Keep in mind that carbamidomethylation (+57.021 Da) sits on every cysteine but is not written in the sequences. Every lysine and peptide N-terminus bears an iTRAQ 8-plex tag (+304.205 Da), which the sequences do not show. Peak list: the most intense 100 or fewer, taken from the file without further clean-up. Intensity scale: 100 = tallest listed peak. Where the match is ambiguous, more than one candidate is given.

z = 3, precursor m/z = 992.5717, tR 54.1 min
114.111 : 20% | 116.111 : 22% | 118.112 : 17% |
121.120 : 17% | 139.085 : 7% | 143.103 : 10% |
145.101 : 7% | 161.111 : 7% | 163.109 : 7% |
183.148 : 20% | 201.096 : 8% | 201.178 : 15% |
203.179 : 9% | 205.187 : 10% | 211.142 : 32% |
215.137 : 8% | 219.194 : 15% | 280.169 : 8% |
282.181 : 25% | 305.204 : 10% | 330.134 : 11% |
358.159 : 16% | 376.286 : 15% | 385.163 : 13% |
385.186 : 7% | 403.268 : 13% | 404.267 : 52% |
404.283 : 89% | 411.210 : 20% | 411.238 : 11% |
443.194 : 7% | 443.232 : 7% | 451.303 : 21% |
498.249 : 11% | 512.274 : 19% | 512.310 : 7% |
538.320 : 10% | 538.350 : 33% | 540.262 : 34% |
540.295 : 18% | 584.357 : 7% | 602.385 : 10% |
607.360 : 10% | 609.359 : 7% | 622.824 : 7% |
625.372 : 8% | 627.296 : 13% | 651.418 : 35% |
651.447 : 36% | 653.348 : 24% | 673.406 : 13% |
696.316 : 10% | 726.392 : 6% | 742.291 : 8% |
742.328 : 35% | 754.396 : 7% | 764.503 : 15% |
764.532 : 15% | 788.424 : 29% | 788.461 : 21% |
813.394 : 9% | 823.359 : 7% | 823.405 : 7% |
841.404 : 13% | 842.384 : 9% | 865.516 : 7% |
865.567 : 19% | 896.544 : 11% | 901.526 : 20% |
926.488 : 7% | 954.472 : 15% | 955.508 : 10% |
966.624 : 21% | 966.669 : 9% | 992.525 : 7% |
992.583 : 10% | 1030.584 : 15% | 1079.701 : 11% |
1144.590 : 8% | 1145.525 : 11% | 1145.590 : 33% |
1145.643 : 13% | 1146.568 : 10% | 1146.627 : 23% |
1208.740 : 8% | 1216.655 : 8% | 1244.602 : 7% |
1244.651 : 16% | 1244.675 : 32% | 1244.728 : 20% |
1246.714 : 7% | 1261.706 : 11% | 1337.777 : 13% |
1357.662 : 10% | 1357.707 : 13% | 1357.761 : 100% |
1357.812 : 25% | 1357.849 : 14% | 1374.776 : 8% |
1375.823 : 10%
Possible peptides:
* VPTADLEDVLPLAEEITTILSK: firm
Modifications: only the fixed ones
Molecular formula: C120[13C]14H227N29[15N]2O43
Calculated monoisotopic mass: 2974.6939 Da
Error: -0.2 ppm
Bond coverage: 17 of 21
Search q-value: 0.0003
Species: Felis catus
Interpreted peaks:
114.111  reporter
116.111  reporter
118.112  reporter
121.120  reporter
282.181  int PLA
330.134  int AEE
376.286  a1
404.283  b1
538.350  y2
602.385  b3
651.447  y3
673.406  b4
764.532  y4
788.461  b5
865.567  y5
901.526  b6
966.624  y6
992.583  parent(3+)
1030.584  b7
1079.701  y7
1145.590  b8
1208.740  y8
1244.675  b9
1337.777  y9
1357.761  b10

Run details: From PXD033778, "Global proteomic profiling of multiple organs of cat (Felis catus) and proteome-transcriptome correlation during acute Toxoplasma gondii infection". The sample was prepared from Felis catus. Sample details: time: 7 days post-infection. Proteolysis: trypsin. What were the spectra measured on? TripleTOF 5600.